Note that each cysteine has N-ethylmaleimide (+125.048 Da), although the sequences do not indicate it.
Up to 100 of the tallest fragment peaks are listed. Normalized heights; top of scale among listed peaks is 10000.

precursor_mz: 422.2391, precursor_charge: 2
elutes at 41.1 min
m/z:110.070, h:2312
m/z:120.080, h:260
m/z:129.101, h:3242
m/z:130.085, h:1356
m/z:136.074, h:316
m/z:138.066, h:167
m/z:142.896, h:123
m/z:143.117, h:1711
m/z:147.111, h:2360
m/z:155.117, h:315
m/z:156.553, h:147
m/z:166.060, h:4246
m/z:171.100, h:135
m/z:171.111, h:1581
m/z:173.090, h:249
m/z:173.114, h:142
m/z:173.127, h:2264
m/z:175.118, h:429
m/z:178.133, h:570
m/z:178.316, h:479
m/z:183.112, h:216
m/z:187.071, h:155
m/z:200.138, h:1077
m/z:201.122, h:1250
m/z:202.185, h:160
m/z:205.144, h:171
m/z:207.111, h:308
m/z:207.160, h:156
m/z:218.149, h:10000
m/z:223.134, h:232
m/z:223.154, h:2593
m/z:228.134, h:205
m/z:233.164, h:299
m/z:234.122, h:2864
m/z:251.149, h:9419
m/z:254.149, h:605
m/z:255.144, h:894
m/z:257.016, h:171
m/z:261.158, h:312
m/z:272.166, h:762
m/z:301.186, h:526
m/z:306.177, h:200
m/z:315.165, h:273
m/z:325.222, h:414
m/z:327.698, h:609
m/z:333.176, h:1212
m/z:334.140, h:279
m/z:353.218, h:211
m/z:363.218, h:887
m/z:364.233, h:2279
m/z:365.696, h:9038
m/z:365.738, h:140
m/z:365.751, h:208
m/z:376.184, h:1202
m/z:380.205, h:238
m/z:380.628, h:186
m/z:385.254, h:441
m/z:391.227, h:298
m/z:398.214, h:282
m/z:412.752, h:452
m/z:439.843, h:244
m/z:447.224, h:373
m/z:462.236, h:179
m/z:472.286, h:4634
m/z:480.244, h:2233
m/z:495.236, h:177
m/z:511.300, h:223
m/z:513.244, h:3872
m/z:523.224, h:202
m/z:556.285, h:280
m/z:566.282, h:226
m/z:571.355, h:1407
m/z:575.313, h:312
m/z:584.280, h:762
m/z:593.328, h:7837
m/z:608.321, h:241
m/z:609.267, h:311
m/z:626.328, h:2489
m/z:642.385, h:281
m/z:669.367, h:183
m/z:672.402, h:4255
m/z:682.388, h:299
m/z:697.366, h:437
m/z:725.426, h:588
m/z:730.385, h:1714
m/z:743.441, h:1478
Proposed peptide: IHLFDAK, confident
Modifications: none; Error: -1.6 ppm; Observed mass: 842.464 Da; Order not shown by the fragments: none
Assigned peaks:
H immonium 110.070
F immonium 120.080
y1-H2O 129.101
y1-NH3 130.085
y1 147.111
internal-DA 187.071
y2-H2O 200.138
y2-NH3 201.122
y2 218.149
a2 223.154
internal-LF-CO 233.164
b2 251.149
internal-LF 261.158
y3-H2O 315.165
y3 333.176
internal-FDA 334.140
b3 364.233
y6 2+ 365.696
internal-LFD 376.184
internal-LFDA 447.224
y4-H2O 462.236
y4 480.244
b4 511.300
internal-HLFD 513.244
y5-H2O 575.313
y5 593.328
b5-H2O 608.321
b5 626.328
a6 669.367
b6 697.366
y6 730.385

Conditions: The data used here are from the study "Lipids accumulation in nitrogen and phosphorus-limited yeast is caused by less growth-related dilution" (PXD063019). Organisms in this study: Yarrowia lipolytica and Rhodotorula toruloides. Recorded for this sample: strain: IFO0880; material: cells; method: label-free data-dependent acquisition, Orbitrap Fusion Lumos. Digestion protease: trypsin. Ions fragmented via HCD.